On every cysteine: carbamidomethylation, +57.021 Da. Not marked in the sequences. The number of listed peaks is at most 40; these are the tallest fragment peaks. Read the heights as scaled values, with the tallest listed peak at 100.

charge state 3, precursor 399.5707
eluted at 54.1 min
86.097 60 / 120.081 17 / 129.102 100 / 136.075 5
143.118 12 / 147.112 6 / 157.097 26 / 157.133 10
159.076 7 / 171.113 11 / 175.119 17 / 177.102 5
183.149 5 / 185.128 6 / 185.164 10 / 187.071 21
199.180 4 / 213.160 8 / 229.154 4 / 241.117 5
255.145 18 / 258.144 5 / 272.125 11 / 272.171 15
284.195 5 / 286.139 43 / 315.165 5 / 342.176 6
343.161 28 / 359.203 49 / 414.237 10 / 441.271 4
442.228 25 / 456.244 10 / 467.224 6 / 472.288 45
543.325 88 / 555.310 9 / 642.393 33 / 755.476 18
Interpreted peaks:
  175.12 y1
  272.17 y2
  359.20 y3
  472.29 y4
  543.33 y5
  642.39 y6
  755.48 y7
  157.10 b2
  272.13 b3
  343.16 b4
  442.23 b5
  555.31 b6
  255.15 y2-NH3
  342.18 y3-NH3
  129.10 a2
  315.17 a4
  414.24 a5
  143.12 internal AV-CO
  157.13 internal AI-CO
  159.08 internal DA-CO
  171.11 internal AV
  185.13 internal AI
  185.16 internal VI-CO
  187.07 internal DA
  213.16 internal VI
  284.20 internal AVI
  286.14 internal VDA
  86.10 immonium L/I
Candidate: GVDAVIVAISPR (prob. 99%)
Modified residues: none
Chemical formula: C53H93N15O16
Precursor mass error: -1.8 ppm
Measured neutral mass: 1195.690 Da
Residues whose order the peaks leave open: G1-V2

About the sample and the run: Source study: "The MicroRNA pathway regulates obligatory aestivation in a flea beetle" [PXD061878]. The sample analysed here came from Psylliodes chrysocephalus. Recorded for this sample: material: whole body, adult females (pool of 4). The sample was digested using trypsin. Spectra were acquired by HCD fragmentation; the instrument was Q Exactive.